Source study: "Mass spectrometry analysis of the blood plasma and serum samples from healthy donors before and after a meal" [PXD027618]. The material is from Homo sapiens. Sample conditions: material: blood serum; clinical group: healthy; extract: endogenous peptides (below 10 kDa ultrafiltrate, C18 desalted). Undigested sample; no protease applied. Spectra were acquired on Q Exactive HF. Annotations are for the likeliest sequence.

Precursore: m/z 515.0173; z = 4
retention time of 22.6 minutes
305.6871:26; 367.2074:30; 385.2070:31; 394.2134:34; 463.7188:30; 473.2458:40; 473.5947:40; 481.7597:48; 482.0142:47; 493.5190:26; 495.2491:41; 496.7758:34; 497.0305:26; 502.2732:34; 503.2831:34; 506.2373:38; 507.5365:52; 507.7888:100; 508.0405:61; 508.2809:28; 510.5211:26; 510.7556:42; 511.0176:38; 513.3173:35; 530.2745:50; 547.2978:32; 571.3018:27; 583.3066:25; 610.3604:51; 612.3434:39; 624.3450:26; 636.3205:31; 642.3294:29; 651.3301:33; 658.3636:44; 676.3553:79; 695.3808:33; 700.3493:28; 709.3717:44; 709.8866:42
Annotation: y5+ at 495.2491; y10++ at 571.3018; y12++ +EE at 700.3493; b3+ +[-17.0265]-QVR at 367.2074; b4+ +Y at 530.2745; b5+ +K at 658.3636; b6++ +E at 394.2134; b14+++ at 583.3066; b16+++ +GF at 651.3301; b6-H2O++ at 385.2070; a4+ at 502.2732; p-H2O++++ at 510.5211; p-NH3++++ at 510.7556
Putative IDs:
#1 [-17.0265]-QVRYKEEFEKNKGKGFS (99%)
Monoisotopic mass: 2056.0378 Da
Mass error: +1.1 ppm
From protein: LIM and SH3 domain protein 1 (LASP1, Q14847)
Protein's organism: Homo sapiens
Neutral mass: 2056.040 Da